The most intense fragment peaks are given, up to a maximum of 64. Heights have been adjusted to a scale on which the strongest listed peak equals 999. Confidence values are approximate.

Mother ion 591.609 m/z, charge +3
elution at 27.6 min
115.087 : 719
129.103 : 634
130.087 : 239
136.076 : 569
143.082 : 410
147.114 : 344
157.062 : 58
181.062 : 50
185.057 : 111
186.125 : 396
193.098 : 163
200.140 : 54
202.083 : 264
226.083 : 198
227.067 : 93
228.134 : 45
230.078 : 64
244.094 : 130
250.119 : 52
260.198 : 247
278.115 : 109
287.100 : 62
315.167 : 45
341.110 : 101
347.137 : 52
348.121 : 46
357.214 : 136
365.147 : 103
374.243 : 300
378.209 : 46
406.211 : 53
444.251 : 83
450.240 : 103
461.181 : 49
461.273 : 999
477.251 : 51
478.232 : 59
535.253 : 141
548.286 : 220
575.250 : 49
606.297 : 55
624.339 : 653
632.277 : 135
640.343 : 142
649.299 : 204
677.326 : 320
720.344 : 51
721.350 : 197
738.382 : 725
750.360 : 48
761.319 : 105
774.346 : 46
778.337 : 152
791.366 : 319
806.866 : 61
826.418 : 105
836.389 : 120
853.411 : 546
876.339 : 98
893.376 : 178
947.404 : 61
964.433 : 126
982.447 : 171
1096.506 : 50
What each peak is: 147.11 = y1; 260.20 = y2; 374.24 = y3; 461.27 = y4; 624.34 = y5; 738.38 = y6; 853.41 = y7; 982.45 = y8; 1096.51 = y9; 143.08 = b2; 548.29 = b6; 677.33 = b7; 791.37 = b8; 575.25 = b11^2; 129.10 = y1-H2O; 130.09 = y1-NH3; 357.21 = y3-NH3; 444.25 = y4-NH3; 721.35 = y6-NH3; 836.39 = y7-NH3; 964.43 = y8-H2O; 806.87 = y14-H2O^2; 774.35 = b8-NH3; 115.09 = a2; 186.13 = internal GK; 200.14 = internal NI-CO; 202.08 = internal SN; 226.08 = internal EN-H2O; 228.13 = internal NI; 230.08 = internal DN; 244.09 = internal EN; 250.12 = internal NY-CO; 278.12 = internal NY; 315.17 = internal SNI; 347.14 = internal NYS-H2O; 365.15 = internal NYS; 406.21 = internal GKGY; 478.23 = internal KGYE; 136.08 = Imm-Y
Candidate peptides: {"AAGKGYENEDNYSNIK": 0.99}
PTMs: none | Elemental formula: C75H113N21O29 | Monoisotopic mass: 1771.8013 Da | Bond coverage: 11 of 15 | Protein match: Phosphatidylinositol-3-phosphate phosphatase MTMR7 (MTMR7, Q9Y216) | Neutral mass: 1771.805 Da | Order not shown by the fragments: G3-Y6

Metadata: This one is from Homo sapiens. Proteolysis was carried out with trypsin. These are HCD spectra.